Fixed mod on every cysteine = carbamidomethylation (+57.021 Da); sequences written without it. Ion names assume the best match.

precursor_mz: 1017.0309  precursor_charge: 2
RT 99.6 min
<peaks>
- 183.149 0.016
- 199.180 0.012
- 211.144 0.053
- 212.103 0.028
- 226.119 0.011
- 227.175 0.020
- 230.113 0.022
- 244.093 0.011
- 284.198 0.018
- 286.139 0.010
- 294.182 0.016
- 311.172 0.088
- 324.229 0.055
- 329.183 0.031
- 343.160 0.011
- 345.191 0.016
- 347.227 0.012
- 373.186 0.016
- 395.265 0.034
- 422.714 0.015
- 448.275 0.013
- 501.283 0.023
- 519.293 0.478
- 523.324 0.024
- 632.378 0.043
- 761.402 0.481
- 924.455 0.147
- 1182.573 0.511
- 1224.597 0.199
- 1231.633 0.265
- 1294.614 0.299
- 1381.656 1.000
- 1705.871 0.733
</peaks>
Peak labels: y3 +TVK = 347.23 | y4 +T = 448.28 | y7 +PSE = 761.40 | y8 +Y = 924.46 | y11 +GNS = 1182.57 | y13 +AQ = 1381.66 | b2 +(+43.01)-VS = 230.11 | b3 +V = 329.18 | b2-H2O = 212.10 | b3-H2O = 311.17 | internal PL-CO = 183.15 | internal LI-CO = 199.18 | internal PL = 211.14 | internal LI = 227.18 | internal PLI = 324.23 | internal PLIA = 395.27 | internal PLIAQ = 523.32
Putative peptide: (+43.01)-VSVPLIAQGNSYPSETTVK
Est. probability: 35%
Alternative assignments: none found

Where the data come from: Material from Homo sapiens was analysed. The study asks whether the tumor extracellular matrix directly educates tumor-associated macrophage phenotypes in ovarian cancer omental metastasis. Patient metastatic tissues were decellularized, and their ECM composition was profiled by ECM-focused proteomics; these profiles were grouped into ECM composition groups and related to disease score and immune cell counts. Monocytes were then cultured on the decellularized tissues. Recorded for this sample: clinical group: ovarian cancer metastasis; extract: ECM enrichment, urea solubilization, trypsin digest. Digestion protease: trypsin. The mass spectrometer used for acquisition was Q Exactive.